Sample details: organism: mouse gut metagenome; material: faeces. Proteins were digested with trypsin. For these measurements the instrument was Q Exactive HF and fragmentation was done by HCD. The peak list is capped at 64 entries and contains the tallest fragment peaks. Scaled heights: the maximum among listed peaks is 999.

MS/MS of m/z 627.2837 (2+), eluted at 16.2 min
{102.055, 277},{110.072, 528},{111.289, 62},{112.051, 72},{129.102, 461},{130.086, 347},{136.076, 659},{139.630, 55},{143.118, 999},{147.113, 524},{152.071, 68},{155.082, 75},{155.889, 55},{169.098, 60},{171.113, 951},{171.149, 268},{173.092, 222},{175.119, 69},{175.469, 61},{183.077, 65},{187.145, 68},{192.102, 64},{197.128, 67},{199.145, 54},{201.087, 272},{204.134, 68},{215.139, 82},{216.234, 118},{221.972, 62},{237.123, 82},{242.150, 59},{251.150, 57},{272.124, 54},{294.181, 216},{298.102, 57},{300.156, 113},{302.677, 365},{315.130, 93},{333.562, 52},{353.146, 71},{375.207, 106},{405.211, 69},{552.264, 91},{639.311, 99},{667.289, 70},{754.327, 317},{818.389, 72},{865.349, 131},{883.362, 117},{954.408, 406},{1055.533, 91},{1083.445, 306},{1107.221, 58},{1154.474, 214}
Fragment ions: 147.11 (y1), 294.18 (y2), 552.26 (y4), 667.29 (y5), 754.33 (y6), 883.36 (y7), 954.41 (y8), 1083.45 (y9), 1154.47 (y10), 171.11 (b2), 300.16 (b3), 129.10 (y1-18), 130.09 (y1-17), 405.21 (y3-18), 865.35 (y7-18), 143.12 (a2), 173.09 (internal-AE-28), 183.08 (internal-AE-18), 201.09 (internal-AE), 272.12 (internal-AEA), 102.06 (immonium E)
Match: VAEAESDEEFK
Reliability: 99%
Could also be: -
Mods: none; Monoisotopic mass: 1252.5459 Da; Matched intensity: 62%; Precursor neutral mass: 1252.553 Da